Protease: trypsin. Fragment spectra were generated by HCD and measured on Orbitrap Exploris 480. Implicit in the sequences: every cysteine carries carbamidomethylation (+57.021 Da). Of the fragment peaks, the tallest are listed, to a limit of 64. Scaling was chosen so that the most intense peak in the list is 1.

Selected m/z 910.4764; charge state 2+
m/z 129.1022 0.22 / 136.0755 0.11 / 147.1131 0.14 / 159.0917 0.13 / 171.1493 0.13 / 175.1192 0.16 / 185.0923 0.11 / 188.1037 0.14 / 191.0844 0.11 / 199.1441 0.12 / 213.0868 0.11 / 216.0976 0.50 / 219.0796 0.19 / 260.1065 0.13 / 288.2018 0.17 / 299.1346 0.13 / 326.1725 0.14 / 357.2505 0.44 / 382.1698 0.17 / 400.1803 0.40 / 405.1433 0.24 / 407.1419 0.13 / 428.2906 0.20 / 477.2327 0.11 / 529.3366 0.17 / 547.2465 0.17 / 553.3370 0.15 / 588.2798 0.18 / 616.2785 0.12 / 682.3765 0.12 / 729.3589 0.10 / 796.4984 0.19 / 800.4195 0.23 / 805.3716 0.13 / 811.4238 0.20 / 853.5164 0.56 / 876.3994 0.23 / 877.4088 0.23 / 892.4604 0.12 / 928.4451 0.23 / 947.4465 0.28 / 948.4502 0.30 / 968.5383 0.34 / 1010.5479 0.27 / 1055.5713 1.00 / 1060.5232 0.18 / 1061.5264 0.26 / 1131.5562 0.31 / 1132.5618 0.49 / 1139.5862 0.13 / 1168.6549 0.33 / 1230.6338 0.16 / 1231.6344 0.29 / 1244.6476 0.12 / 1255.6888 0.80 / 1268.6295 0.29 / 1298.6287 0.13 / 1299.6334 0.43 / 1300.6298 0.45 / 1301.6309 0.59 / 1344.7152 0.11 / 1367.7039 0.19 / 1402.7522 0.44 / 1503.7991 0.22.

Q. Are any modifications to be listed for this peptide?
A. No, none to report.

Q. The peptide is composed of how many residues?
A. Its length is 18 residues.

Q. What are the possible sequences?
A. NTTTFSLSDGPGLTAPIK - very strong

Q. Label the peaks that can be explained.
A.
129.10  y1-H2O
147.11  y1
188.10  a2
216.10  b2
299.13  b3-H2O
357.25  y3
400.18  b4-H2O
428.29  y4
529.34  y5
547.25  b5-H2O
796.50  y8
853.52  y9
968.54  y10
1055.57  y11
1168.65  y12
1255.69  y13
1402.75  y14
1503.80  y15
Looks chimeric with: VCSQLVALAAASDEDIR, 2+, precursor 909.46. Ions: y1 175.12, b2 260.11, y2 288.20, b5 588.28, y7 805.37, y8 876.40, y9 947.45, y10 1060.52, y11 1131.56, y12 1230.63